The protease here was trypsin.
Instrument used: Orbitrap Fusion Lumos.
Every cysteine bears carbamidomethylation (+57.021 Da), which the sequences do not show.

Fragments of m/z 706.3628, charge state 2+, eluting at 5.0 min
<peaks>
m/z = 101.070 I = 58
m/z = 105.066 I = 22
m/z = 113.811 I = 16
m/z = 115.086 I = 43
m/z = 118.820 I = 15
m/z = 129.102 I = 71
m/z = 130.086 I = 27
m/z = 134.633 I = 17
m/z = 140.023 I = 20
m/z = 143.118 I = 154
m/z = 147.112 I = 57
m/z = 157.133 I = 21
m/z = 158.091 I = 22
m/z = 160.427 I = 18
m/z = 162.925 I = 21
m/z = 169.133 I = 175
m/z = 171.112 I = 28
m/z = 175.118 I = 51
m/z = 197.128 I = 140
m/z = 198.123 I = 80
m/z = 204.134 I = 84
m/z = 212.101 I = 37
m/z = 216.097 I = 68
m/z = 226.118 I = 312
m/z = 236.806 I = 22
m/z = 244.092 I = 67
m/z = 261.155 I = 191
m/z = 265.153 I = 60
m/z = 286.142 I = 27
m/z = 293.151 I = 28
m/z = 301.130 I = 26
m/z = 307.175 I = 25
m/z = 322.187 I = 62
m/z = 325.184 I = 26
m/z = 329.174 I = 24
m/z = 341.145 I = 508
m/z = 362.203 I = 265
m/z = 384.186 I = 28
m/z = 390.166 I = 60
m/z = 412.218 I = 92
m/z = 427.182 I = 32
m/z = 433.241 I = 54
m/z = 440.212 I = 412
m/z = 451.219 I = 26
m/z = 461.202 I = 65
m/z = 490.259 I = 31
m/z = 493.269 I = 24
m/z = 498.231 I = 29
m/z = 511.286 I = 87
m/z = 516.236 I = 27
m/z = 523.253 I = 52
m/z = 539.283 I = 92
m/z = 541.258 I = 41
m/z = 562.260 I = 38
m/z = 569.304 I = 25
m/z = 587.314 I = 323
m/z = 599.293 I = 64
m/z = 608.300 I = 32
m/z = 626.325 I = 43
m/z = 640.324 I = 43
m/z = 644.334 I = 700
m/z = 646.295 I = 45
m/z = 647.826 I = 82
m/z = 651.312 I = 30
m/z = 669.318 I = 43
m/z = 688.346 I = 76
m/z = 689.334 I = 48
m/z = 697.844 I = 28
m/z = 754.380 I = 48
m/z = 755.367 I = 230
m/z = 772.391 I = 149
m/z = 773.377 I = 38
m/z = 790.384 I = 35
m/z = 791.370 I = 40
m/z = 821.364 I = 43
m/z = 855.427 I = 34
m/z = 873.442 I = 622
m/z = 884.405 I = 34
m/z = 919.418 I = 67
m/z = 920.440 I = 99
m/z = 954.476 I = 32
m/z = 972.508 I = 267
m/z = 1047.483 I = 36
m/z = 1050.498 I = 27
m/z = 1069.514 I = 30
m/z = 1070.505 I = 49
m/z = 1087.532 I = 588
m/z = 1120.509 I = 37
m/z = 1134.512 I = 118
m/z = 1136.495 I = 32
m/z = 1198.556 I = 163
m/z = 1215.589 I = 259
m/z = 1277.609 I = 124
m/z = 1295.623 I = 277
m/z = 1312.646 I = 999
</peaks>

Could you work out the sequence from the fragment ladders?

The precursor ion (m/z 706.3628, charge 2+) has a neutral mass of 1410.711 Da.

y fragments, read from the C-terminus, starting with one water and one proton (19.018):
y1 147.112: +128.094 = K
y2 204.134: +57.022 = G
y3 261.155: +57.021 = G
y4 362.203: +101.048 = T
y5 433.241: +71.038 = A
y6 490.259: +57.018 = G
y7 587.314: +97.055 = P
y8 644.334: +57.020 = G
y9 772.391: +128.057 = Q
y10 873.442: +101.051 = T
y11 972.508: +99.066 = V
y12 1087.532: +115.024 = D
y13 1215.589: +128.057 = Q
y14 1312.646: +97.057 = P
MH+ - last y ion: 99.07 = V

b series read N-terminus first; origin at a proton (1.007):
b2 197.128: +196.121 = perhaps P + V (order unknown)
b3 325.184: +128.056 = Q
b4 440.212: +115.028 = D
b5 539.283: +99.071 = V
b6 640.324: +101.041 = T

The peptide that matches is VPQDVTQGPGATGGK, with a calculated mass of 1410.710 Da.

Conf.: 0.99
Fragment matches: 101.070: immonium Q, 129.102: y1-H2O, 130.086: y1-NH3, 147.112: y1, 169.133: a2, 197.128: b2, 198.123: PQ-CO internal, 204.134: y2, 212.101: GPG internal, 216.097: TGG internal, 226.118: PQ internal, 244.092: QD internal, 261.155: y3, 307.175: b3-H2O, 325.184: b3, 341.145: PQD internal, 362.203: y4, 384.186: TQGP internal, 412.218: a4, 433.241: y5, 440.212: b4, 490.259: y6, 511.286: a5, 539.283: b5, 541.258: PQDVT internal, 569.304: y7-H2O, 587.314: y7, 599.293: y13-H2O²⁺, 608.300: y13²⁺, 626.325: y8-H2O, 640.324: b6, 644.334: y8, 647.826: y14-H2O²⁺, 669.318: PQDVTQ internal, 697.844: parent-NH3²⁺, 754.380: y9-H2O, 755.367: y9-NH3, 772.391: y9, 855.427: y10-H2O, 873.442: y10, 972.508: y11, 1069.514: y12-H2O, 1070.505: y12-NH3, 1087.532: y12, 1198.556: y13-NH3, 1215.589: y13, 1295.623: y14-NH3, 1312.646: y14